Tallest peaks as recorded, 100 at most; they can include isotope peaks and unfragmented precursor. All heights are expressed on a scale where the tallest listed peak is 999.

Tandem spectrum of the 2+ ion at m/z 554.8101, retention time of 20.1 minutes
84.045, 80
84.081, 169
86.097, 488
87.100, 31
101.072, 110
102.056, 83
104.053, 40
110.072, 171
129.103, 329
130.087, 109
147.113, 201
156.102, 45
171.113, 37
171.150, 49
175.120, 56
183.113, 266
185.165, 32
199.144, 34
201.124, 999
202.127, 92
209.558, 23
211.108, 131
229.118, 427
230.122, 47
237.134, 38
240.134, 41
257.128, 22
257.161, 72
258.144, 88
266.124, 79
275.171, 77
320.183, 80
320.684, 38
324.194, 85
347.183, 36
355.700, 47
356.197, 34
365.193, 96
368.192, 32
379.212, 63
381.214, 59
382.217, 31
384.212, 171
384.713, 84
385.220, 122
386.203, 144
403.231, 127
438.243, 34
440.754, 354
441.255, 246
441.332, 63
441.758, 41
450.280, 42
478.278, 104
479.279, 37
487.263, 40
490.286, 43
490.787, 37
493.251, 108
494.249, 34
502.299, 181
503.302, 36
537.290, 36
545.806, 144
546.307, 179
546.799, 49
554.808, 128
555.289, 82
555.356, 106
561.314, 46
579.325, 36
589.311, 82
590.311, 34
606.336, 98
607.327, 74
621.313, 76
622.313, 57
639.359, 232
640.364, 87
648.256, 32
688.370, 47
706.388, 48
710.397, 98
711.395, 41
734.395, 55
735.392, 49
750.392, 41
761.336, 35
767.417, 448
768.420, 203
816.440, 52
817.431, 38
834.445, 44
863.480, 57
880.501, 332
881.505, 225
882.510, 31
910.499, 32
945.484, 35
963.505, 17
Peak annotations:
147.113,y1+
275.171,y2+
403.231,y3+
502.299,y4+
639.359,y5+
320.183,y5++
710.397,y6+
355.700,y6++
767.417,y7+
384.212,y7++
880.501,y8+
440.754,y8++
490.286,y9++
229.118,b2+
706.388,b7+
834.445,b8+
129.103,y1-H2O+
130.087,y1-NH3+
257.161,y2-H2O+
258.144,y2-NH3+
385.220,y3-H2O+
386.203,y3-NH3+
750.392,y7-NH3+
863.480,y8-NH3+
211.108,b2-H2O+
324.194,b3-H2O+
381.214,b4-H2O+
589.311,b6-H2O+
816.440,b8-H2O+
945.484,b9-NH3+
102.056,a1+
201.124,a2+
545.806,precursor-H2O++
554.808,precursor++
171.113,int(LG)
237.134,int(HV)
266.124,int(GAH)
365.193,int(HVQ)
379.212,int(LGAH)
493.251,int(HVQQ)
84.045,imm(E-H2O)
84.081,imm(K-NH3)
86.097,imm(L/I)
101.072,imm(Q)
110.072,imm(H)
87.100,imm(L/I) isotope
202.127,a2+ isotope
230.122,b2+ isotope
320.684,y5++ isotope
382.217,b4-H2O+ isotope
384.713,y7++ isotope
441.255,y8++ isotope
441.758,y8++ 2nd isotope
490.787,y9++ isotope
503.302,y4+ isotope
546.307,precursor-H2O++ isotope
590.311,b6-H2O+ isotope
640.364,y5+ isotope
711.395,y6+ isotope
768.420,y7+ isotope
881.505,y8+ isotope
882.510,y8+ 2nd isotope
Best hit: EVLGAHVQQK (almost certain, 99%)
Formula: C48H81N15O15
Theoretical neutral mass: 1107.6037 Da
Bonds covered: 9 of 9
Measured neutral mass: 1107.606 Da

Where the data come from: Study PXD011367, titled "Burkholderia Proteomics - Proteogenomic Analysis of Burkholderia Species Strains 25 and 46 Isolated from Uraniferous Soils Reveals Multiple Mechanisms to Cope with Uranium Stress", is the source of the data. The sample is from Burkholderia sp. H5.7(2011). Conditions of this sample: strain: SRS-46; genome: SAMN08567954; material: cells; treatment: untreated (no uranium); dose: 0 µM uranium; time: 1 day; medium: 4 M medium with 0.04% yeast extract. Digestion of the proteins employed trypsin. MS/MS acquired on Q Exactive.